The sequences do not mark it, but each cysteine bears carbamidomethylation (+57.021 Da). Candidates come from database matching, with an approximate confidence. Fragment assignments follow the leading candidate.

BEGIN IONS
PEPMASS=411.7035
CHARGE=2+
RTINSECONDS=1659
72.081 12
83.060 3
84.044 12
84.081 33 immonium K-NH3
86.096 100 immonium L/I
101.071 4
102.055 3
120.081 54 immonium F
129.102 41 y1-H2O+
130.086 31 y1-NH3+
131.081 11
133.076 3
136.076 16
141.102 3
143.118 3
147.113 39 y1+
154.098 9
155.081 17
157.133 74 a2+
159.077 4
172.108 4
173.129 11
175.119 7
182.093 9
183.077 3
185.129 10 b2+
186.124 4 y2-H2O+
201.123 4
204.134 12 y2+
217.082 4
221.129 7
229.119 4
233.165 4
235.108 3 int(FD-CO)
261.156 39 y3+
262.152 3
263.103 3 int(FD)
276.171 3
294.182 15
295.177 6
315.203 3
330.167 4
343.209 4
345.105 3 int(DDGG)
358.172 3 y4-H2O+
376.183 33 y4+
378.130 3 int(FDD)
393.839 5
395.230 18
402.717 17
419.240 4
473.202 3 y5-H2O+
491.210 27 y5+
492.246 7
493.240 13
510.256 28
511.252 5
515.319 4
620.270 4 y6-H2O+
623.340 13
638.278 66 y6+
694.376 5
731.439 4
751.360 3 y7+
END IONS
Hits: {"ALFDDGGK": 0.99}
Modifications: none
Theoretical neutral mass: 821.3919 Da
Mass error: +0.6 ppm
Share of listed intensity explained: 65%
Bonds covered: 7 of 7
Protein: Translation initiation factor IF-2, chloroplastic (KIW84_010146, A0A9D4YJ53)
Protein positions: 718-725
Observed mass: 821.392 Da
Stretches of unproven order: none
Probably co-isolated: QALDTFK, 2+, precursor 411.72. Ions: 294.182 [y2+], 395.230 [y3+], 510.256 [y4+], 623.340 [y5+], 694.376 [y6+]

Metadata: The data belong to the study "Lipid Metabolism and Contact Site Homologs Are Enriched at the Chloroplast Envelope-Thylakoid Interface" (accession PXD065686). The sample material stems from Lathyrus oleraceus. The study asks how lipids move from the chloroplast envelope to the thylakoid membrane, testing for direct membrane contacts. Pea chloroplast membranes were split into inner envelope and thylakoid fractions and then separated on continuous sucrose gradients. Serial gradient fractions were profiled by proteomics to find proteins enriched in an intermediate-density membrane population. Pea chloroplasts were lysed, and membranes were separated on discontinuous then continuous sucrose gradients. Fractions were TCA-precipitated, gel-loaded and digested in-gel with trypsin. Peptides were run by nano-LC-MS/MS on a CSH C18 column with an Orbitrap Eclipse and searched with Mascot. Sample details: material: chloroplast membrane fraction; extract: sucrose gradient membrane fraction, in-gel tryptic digest. The protein sample was treated with trypsin for digestion. Run on Orbitrap Eclipse.